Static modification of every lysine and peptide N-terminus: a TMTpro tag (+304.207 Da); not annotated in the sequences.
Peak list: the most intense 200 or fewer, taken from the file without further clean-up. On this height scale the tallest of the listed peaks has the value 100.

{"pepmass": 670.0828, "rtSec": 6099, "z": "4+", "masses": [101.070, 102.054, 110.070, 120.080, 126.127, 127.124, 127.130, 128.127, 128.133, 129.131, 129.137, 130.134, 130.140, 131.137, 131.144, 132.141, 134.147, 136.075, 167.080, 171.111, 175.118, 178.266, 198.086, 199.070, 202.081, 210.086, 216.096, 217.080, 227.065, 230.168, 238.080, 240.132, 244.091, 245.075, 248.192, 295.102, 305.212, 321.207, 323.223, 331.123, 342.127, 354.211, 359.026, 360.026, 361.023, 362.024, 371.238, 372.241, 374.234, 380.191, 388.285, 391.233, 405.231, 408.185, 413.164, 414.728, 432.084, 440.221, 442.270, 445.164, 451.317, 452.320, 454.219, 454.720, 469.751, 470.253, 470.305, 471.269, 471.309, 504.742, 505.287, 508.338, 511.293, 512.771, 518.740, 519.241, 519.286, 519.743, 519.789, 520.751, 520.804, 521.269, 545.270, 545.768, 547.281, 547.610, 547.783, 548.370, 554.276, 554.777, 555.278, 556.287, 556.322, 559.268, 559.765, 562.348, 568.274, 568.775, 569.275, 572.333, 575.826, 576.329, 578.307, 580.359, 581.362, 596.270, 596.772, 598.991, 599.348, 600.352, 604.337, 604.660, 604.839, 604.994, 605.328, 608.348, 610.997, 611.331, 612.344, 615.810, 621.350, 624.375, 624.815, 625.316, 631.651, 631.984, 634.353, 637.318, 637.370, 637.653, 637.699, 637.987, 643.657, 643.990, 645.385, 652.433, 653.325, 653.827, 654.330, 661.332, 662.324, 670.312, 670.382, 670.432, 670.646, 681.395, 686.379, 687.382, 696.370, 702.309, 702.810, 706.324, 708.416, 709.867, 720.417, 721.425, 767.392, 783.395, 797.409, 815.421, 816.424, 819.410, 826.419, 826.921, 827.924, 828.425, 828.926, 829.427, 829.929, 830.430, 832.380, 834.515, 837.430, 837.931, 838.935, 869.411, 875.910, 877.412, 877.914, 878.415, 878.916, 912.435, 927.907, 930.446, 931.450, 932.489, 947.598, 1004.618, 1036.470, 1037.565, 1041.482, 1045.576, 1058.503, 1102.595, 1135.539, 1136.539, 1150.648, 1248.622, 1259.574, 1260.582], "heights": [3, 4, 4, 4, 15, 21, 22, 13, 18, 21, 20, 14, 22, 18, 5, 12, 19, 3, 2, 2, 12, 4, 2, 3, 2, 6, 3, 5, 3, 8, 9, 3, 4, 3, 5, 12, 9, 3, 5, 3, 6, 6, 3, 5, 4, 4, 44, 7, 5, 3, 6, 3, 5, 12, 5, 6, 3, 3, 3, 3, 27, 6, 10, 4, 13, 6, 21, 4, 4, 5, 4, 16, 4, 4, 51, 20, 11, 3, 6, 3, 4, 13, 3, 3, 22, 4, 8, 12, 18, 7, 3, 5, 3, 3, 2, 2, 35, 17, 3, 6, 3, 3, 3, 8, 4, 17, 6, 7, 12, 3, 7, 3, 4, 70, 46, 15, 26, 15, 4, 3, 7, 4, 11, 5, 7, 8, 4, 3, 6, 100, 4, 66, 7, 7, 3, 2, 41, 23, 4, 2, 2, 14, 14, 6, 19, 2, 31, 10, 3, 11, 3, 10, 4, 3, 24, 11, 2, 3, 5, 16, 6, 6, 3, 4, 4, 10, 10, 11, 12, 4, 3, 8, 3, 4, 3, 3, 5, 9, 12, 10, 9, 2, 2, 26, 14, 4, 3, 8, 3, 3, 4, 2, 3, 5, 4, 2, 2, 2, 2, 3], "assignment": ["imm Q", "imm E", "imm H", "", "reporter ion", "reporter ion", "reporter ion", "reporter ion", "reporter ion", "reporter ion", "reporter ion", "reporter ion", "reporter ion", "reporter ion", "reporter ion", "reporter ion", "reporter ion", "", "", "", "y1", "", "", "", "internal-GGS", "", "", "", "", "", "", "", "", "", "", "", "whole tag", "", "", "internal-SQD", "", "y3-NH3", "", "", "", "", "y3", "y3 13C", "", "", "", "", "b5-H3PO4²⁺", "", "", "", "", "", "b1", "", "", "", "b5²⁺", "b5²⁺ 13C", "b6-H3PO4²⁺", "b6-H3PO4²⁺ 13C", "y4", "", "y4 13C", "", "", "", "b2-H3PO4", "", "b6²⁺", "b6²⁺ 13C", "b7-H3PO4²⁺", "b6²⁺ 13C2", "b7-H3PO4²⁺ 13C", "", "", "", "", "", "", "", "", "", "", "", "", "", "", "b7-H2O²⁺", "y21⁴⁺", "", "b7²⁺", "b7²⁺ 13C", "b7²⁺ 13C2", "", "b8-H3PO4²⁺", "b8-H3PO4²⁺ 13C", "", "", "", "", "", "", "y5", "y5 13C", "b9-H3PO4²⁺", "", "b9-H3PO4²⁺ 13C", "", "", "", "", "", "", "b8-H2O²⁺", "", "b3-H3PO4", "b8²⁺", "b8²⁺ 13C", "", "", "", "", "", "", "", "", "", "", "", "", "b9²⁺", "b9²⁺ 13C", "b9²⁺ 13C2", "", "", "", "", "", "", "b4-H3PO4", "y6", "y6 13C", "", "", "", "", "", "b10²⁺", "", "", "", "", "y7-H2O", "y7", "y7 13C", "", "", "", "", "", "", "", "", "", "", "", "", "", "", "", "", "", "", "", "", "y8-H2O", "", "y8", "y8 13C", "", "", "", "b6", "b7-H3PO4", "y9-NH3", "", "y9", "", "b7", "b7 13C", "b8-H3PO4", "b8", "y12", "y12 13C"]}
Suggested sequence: HS[Phospho]LGQEVIGIGGSQDESEVPVR - probable
Monoisotopic mass: 2676.3081 Da | Error: -2.2 ppm | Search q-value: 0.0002 | Precursor neutral mass: 2676.302 Da

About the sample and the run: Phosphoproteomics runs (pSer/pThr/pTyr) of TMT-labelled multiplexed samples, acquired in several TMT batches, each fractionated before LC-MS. Sample details: fraction: 5. Digested with trypsin. Fragmentation used: HCD.